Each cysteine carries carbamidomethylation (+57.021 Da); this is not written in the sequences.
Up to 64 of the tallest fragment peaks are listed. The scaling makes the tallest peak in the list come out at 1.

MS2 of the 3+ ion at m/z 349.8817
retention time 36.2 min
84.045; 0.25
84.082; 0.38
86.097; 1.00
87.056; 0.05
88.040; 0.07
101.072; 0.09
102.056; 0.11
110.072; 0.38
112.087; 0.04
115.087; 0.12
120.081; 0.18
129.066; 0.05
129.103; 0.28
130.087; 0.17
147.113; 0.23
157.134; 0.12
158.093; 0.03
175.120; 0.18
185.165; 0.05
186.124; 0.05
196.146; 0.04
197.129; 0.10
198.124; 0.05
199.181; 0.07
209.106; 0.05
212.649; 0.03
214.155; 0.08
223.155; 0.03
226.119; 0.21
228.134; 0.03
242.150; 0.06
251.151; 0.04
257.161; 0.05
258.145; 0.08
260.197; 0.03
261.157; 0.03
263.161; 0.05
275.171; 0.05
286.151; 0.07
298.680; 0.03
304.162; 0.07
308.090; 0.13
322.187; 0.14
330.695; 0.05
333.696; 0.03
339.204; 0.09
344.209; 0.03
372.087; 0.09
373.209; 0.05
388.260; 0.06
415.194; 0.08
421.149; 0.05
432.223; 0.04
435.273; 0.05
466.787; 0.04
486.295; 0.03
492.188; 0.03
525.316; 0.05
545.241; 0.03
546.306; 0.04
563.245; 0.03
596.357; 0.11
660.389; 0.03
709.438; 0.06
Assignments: 84.045 imm. Q-NH3; 84.082 imm. K-NH3; 86.097 imm. L/I; 101.072 imm. Q; 110.072 imm. H; 129.103 y1-H2O; 130.087 y1-NH3; 147.113 y1; 198.124 a2; 209.106 AH internal; 214.155 QI-CO internal; 223.155 HI-CO internal; 226.119 b2; 242.150 QI internal; 251.151 HI internal; 257.161 y2-H2O; 258.145 y2-NH3; 263.161 y4 2+; 275.171 y2; 298.680 y5 2+; 322.187 IAH internal; 330.695 b6 2+; 339.204 b3; 344.209 precursor-NH3 3+; 388.260 y3; 435.273 IIAH internal; 525.316 y4; 596.357 y5; 660.389 b6; 709.438 y6
Sequence: PQIIAHIQK (confidence 0.99)
Formula: C48H82N14O12; Calculated mass: 1046.6237 Da; Mass error: -0.4 ppm; Share of listed intensity explained: 66%; Bond coverage: 7 of 8; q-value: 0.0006; From protein: Dynein axonemal assembly factor 10 (DNAAF10, Q96MX6); Species: Homo sapiens; Order taken from the database: P1-Q2

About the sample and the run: Organism of origin: Homo sapiens. The digestion used trypsin. Ion dissociation was performed by HCD.